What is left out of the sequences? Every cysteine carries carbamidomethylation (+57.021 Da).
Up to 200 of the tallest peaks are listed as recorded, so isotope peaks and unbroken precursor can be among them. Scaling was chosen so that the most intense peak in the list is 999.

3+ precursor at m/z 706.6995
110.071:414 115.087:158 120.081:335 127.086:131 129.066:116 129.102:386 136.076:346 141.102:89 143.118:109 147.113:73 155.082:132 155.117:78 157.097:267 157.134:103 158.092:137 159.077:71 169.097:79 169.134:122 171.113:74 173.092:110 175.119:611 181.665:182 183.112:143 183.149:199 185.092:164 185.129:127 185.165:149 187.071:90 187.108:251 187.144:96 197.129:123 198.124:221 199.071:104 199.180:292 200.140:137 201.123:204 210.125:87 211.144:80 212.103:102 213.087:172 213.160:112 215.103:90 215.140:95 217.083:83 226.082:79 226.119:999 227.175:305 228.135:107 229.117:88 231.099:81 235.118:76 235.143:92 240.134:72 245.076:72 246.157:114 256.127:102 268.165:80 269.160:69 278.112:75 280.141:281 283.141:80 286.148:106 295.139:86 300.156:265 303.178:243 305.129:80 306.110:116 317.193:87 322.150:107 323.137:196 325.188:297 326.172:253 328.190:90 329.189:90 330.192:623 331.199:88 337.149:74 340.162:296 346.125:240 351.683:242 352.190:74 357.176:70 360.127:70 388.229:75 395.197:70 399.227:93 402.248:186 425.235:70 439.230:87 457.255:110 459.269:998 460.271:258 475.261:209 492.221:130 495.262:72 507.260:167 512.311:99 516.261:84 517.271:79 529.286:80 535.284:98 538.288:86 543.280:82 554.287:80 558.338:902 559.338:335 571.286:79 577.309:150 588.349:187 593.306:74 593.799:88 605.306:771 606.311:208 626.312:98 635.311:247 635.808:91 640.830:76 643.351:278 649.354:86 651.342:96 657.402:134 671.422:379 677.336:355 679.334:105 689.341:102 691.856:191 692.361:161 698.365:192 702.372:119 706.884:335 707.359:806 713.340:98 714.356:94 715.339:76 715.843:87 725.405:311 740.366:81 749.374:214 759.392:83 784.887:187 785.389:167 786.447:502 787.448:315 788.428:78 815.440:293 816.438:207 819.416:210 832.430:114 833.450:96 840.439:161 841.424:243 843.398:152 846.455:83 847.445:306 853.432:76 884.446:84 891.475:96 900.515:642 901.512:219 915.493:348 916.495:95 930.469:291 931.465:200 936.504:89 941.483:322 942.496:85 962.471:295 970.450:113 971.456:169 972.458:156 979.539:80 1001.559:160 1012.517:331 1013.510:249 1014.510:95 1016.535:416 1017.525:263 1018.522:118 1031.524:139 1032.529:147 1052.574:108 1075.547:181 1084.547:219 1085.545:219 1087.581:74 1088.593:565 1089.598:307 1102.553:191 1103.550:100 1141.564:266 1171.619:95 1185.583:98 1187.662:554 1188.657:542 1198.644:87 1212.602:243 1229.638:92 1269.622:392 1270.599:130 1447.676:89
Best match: AAHPDLPIDTATEDIVGVAGR - confident, 99%
Modifications: none
Calculated mass: 2117.0753 Da
Share of listed intensity explained: 31%
Bonds covered: 16 of 20
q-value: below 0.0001
Source protein: Lysine--tRNA ligase 1 (lysS1, P9WFU9)
Residues: 47-67
Order not fixed by the main ion series: A1-H3, P4-D5, A19-G20
What each peak is: y5 459.269; y6 558.338; b6 605.306; y1 175.119; y8 786.447; y10 1016.535; immonium H 110.071; y7 671.422; y9 915.493; y6 M+1 559.338; a8 787.448; b8 815.440; b9 930.469; b3 280.141; y5 M+1 460.271; internal PDL 326.172; y3 303.178; b7++ 351.683; internal TED 346.125; b11-H2O M+1 1085.545; b11-H2O 1084.547; b6 M+1 606.311; b8 M+1 816.438; b9 M+1 931.465; b11 1102.553; y4 402.248; b10-H2O++ 507.260; a2 115.087; a6 577.309; b10 M+1 1032.529; b10 1031.524; y1-NH3 158.092; b5 492.221; internal GVA 228.135; y3-NH3 286.148; b11 M+1 1103.550; b12-H2O 1185.583; y11-H2O++ 535.284; y9 M+1 916.495; internal DIV 328.190; b14 1447.676; b14-H2O++ M+1 715.843; b10++ 516.261; b14-H2O++ 715.339; b12-H2O++ 593.306; y11 1087.581

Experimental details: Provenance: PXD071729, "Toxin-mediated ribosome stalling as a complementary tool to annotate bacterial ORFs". The sample under study is from Mycobacterium tuberculosis H37Rv. The digestion used trypsin. Mass spectrometer: Orbitrap Eclipse.